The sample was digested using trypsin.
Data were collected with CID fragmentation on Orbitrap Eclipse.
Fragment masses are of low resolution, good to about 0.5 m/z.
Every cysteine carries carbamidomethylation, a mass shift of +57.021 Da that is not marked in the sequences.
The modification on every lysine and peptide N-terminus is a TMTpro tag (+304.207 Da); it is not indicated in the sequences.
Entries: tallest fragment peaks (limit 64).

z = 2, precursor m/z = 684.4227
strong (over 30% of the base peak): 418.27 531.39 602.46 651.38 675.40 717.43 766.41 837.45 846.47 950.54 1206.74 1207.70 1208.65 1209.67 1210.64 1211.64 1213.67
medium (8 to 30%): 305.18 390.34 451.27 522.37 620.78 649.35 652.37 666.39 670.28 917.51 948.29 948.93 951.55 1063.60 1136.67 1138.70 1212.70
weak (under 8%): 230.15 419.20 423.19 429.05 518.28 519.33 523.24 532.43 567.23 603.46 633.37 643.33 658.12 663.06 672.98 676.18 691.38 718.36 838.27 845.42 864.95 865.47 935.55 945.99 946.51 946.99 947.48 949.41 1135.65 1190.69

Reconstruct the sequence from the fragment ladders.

Precursor (2+) at m/z 684.4227: neutral mass 1366.831 Da.

y series, read from the C-terminus, beginning at water plus a proton (19.018):
y1 451.27: +432.25 = K(+304.21)
y2 522.37: +71.10 = A
y3 651.38: +129.01 = E
y4 766.41: +115.03 = D
y5 837.45: +71.04 = A
y6 950.54: +113.09 = L/I
Delta mass, final y ion to intact peptide (MH+): 417.30 = L/I with the terminal +304.21

With a proton (1.007) as the starting point, the b ladder from the N-terminus reads:
b1 418.27: +417.26 = L/I with the terminal +304.21
b2 531.39: +113.12 = L/I
b3 602.46: +71.07 = A
b4 717.43: +114.97 = D
b5 846.47: +129.04 = E
b6 917.51: +71.04 = A
Subtract the last b ion from the whole peptide (MH+, less water): 432.32 = K(+304.21)

Calculated mass 1366.832 Da; matched peptide ILADEAK. The masses do not tell L from I, so that choice is not read from the ladders.

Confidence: confident, 99%
Identified fragments: [(451.27, "y1+ +K"), (522.37, "y2+ +A"), (651.38, "y3+ +E"), (766.41, "y4+ +D"), (837.45, "y5+ +A"), (950.54, "y6+ +L"), (418.27, "b1+ +I"), (531.39, "b2+ +L"), (602.46, "b3+ +A"), (717.43, "b4+ +D"), (846.47, "b5+ +E"), (917.51, "b6+ +A"), (633.37, "y3-H2O+"), (390.34, "a1+"), (675.40, "prec-H2O++"), (523.24, "y2+ iso1"), (532.43, "b2+ iso1"), (603.46, "b3+ iso1"), (652.37, "y3+ iso1"), (718.36, "b4+ iso1"), (838.27, "y5+ iso1"), (951.55, "y6+ iso1")]